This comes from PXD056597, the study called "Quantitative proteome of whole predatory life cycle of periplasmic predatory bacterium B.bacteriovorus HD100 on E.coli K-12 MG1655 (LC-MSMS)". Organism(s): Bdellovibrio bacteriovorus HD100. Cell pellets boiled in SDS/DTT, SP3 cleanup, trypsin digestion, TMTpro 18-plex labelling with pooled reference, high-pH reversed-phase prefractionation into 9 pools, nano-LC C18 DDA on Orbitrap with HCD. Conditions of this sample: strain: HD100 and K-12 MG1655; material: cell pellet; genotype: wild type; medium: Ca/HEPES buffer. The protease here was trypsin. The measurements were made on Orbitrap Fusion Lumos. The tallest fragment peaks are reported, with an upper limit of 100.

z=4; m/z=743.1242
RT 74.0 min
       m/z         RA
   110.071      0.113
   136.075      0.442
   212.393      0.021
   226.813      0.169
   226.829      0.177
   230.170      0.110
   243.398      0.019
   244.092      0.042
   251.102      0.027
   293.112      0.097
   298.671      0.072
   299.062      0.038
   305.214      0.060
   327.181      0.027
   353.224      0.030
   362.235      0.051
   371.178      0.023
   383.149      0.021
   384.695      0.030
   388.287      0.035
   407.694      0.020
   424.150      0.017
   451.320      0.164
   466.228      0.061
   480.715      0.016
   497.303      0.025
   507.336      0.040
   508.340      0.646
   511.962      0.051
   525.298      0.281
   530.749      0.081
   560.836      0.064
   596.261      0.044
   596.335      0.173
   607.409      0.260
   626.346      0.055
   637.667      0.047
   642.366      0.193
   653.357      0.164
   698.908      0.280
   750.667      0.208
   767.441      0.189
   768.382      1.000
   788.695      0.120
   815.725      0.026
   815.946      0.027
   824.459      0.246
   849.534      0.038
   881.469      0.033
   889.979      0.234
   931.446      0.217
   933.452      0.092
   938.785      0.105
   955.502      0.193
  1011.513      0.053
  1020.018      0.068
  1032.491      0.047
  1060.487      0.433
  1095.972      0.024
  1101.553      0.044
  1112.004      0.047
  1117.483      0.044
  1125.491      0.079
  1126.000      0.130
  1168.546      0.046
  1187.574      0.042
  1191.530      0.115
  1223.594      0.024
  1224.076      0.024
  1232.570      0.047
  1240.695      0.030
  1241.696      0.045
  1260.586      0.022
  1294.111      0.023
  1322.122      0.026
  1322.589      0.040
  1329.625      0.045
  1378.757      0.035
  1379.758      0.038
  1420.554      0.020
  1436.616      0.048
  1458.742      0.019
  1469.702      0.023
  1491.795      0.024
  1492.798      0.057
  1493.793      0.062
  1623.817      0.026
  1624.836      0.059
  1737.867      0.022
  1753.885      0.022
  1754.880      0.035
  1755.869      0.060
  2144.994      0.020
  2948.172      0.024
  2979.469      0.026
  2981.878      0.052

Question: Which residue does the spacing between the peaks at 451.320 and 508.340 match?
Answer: Here the gap is 57.020, a match for glycine (G) with its residue mass of 57.021.

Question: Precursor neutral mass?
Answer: Computed: 2968.468 Da. Method: (m/z − 1.00728) × 4.

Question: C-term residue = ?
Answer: It is lysine (K).

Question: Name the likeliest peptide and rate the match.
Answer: [TMTpro]-GYAGDYEMMNHLYRDELVGK[TMTpro], 99%

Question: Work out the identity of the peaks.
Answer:
| m/z | ion |
|---|---|
| 110.07 | immonium H |
| 136.08 | immonium Y |
| 244.09 | AGD internal |
| 293.11 | YE internal |
| 305.21 | tag ion |
| 362.24 | b1 |
| 383.15 | MNH internal |
| 424.15 | YEM internal |
| 451.32 | y1 |
| 497.30 | a2 |
| 508.34 | y2 |
| 511.96 | y10+++ |
| 525.30 | b2 |
| 560.84 | y7++ |
| 596.34 | b3 |
| 607.41 | y3 |
| 642.37 | y8++ |
| 653.36 | b4 |
| 698.91 | y9++ |
| 750.67 | b16+++ |
| 767.44 | y10++ |
| 768.38 | b5 |
| 815.73 | y18+++ |
| 815.95 | y11-NH3++ |
| 824.46 | y11++ |
| 849.53 | y5 |
| 881.47 | y12-NH3++ |
| 889.98 | y12++ |
| 931.45 | b6 |
| 955.50 | y13++ |
| 1011.51 | y14-NH3++ |
| 1020.02 | y14++ |
| 1032.49 | a7 |
| 1060.49 | b7 |
| 1101.55 | y15++ |
| 1125.49 | b16++ |
| 1126.00 | b16++ isotope |
| 1187.57 | y17++ |
| 1191.53 | b8 |
| 1436.62 | b10 |

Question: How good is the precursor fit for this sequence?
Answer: The theoretical m/z is 743.1250, which gives an error of -1.1 ppm.

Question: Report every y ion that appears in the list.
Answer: y1, y2, y3, y5, y7, y8, y9, y10, y11, y12, y13, y14, y15, y17 and y18.

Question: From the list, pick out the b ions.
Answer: b1, b2, b3, b4, b5, b6, b7, b8, b10 and b16.

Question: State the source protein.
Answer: Regulatory protein (phcB, Q6MIS7), residues 252 to 271.